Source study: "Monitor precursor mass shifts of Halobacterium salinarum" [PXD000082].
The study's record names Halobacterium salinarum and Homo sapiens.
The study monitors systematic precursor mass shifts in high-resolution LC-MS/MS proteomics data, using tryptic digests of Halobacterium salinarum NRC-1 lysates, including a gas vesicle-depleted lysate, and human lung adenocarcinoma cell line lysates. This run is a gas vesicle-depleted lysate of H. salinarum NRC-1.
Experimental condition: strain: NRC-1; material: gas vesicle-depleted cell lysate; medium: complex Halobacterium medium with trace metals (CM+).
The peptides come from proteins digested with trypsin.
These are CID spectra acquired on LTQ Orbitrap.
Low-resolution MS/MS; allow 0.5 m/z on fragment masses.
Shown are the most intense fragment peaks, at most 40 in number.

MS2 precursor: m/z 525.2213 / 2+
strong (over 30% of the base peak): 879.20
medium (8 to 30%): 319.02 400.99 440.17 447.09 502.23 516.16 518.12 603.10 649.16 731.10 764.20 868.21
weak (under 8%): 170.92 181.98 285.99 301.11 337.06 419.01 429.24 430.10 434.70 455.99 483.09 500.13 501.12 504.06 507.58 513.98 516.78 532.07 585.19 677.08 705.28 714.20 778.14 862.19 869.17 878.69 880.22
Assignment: GIDDMAQHY, probability 0.99
PTMs: none | Matched intensity: 86% | Bond coverage: 7 of 8 | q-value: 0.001 | Neutral mass: 1048.428 Da | Peptide ends: one end was not made by the enzyme
Fragment assignments:
170.92 → b2
181.98 → y1
285.99 → b3
319.02 → y2
400.99 → b4
430.10 → y3-NH3
440.17 → y7++
447.09 → y3
500.13 → y4-H2O
501.12 → y4-NH3
504.06 → a5
513.98 → b5-H2O
516.16 → parent-H2O++
518.12 → y4
532.07 → b5
585.19 → b6-H2O
603.10 → b6
649.16 → y5
714.20 → b7-NH3
731.10 → b7
764.20 → y6
862.19 → y7-NH3
868.21 → b8
869.17 → b8 iso1
879.20 → y7
880.22 → y7 iso1